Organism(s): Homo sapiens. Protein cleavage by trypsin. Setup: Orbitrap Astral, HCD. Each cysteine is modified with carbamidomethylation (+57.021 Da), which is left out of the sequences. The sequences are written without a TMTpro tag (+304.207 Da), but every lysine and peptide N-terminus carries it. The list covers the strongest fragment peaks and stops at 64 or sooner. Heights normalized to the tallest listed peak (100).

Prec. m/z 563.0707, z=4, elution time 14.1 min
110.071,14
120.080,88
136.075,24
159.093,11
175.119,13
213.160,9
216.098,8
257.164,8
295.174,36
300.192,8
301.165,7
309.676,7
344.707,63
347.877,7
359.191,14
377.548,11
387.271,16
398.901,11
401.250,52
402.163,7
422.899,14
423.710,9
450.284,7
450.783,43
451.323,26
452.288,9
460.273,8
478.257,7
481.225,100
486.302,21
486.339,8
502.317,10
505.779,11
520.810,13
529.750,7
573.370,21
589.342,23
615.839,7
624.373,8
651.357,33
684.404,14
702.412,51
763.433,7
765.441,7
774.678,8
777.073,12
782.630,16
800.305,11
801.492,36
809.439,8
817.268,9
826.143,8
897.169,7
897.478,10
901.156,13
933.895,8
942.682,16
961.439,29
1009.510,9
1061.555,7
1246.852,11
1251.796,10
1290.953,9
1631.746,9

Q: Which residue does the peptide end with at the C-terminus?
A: R = arginine.

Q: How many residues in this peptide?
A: The peptide is 17 residues long.

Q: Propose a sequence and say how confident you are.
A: FHVLVASQDFVESVLVR (98%)

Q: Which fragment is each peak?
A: imm H at 110.07, imm F at 120.08, y1 at 175.12, int(VL) at 213.16, int(SQ) at 216.10, b2++ at 295.17, int(SVL) at 300.19, b3++ at 344.71, y3 at 387.27, b4++ at 401.25, int(ASQD) at 402.16, b5++ at 450.78, b6++ at 486.30, y4 at 486.34, b7-H2O++ at 520.81, y5 at 573.37, b2 at 589.34, b9++ at 651.36, y6-H2O at 684.40, y6 at 702.41, b4 at 801.49

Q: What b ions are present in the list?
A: b2, b3, b4, b5, b6 and b9.

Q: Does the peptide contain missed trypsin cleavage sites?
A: Zero.

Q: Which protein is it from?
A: Target of Myb1 membrane trafficking protein (TOM1, O60784), residues 85 to 101.